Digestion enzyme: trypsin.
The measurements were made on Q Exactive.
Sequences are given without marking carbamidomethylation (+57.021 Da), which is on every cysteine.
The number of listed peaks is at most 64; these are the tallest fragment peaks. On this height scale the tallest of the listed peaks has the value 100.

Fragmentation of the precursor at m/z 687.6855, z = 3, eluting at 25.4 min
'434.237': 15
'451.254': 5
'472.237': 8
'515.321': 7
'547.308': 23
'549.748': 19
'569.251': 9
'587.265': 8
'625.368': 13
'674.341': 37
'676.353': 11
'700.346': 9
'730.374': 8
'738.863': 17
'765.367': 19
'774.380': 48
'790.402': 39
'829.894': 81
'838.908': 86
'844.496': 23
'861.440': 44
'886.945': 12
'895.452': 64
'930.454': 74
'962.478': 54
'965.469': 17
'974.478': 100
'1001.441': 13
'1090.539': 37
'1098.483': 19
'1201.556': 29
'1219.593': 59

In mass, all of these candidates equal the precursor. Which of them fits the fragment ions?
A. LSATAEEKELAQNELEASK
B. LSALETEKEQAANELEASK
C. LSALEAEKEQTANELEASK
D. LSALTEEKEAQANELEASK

LSALEAEKEQTANELEASK, option C. For the b and y ions, the match counts are 5 for A, 8 for B, 13 for C and 7 for D.

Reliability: 99%
Identified fragments: {"y(18)++": 974.478, "y(15)++": 838.908, "y(15)-H2O++": 829.894, "y(16)++": 895.452, "y(11)": 1219.593, "y(9)": 962.478, "y(14)++": 774.380, "y(8)": 861.440, "y(7)": 790.402, "y(12)++": 674.341, "y(10)": 1090.539, "y(11)-H2O": 1201.556, "y(5)": 547.308, "y(14)-H2O++": 765.367, "y(18)-H2O++": 965.469, "y(13)++": 738.863, "y(16)-NH3++": 886.945, "y(6)": 676.353}